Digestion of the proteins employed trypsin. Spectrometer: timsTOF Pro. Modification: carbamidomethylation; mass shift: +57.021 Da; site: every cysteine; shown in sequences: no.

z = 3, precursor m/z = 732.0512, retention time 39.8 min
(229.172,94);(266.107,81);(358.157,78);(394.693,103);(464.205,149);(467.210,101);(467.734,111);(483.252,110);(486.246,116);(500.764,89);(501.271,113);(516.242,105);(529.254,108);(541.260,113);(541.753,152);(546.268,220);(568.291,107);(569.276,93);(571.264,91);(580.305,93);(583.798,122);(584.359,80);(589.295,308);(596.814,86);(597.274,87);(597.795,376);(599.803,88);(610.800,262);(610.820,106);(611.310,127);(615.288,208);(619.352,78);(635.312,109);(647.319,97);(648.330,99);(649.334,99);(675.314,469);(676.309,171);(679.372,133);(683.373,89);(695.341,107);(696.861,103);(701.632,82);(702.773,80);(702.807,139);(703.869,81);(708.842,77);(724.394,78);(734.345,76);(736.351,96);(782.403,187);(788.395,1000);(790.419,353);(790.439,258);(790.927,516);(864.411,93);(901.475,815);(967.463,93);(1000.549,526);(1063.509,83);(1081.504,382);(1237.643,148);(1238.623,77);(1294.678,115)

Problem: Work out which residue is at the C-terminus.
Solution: Arginine, symbol R.

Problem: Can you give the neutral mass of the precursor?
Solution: A neutral mass of 2193.132 Da follows from (m/z − 1.00728) × 3.

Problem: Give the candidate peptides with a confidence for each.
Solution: EEVKEPPGTNIVILEYAHR
Match probability: 99%

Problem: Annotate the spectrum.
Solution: b_3 at 358.157 | int(PGTNI) at 483.252 | b_4 at 486.246 | y_4-NH3 at 529.254 | b_10++ at 541.260 | y_4 at 546.268 | int(PPGTNI) at 580.305 | b_11-NH3++ at 589.295 | b_5-H2O at 597.274 | b_11++ at 597.795 | b_5 at 615.288 | b_12++ at 647.319 | y_5 at 675.314 | b_13++ at 703.869 | y_6 at 788.395 | y_14++ at 790.439 | y_7 at 901.475 | b_9 at 967.463 | y_8 at 1000.549 | b_10-H2O at 1063.509 | b_10 at 1081.504

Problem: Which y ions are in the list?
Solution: y4, y5, y6, y7, y8 and y14.

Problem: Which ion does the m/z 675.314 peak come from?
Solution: At m/z 675.314: y_5, corresponding to the last 5 residues (EYAHR), charge 1+.

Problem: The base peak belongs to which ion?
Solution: The signal at m/z 788.395 corresponds to y_6, namely the last 6 residues (LEYAHR), charge 1+.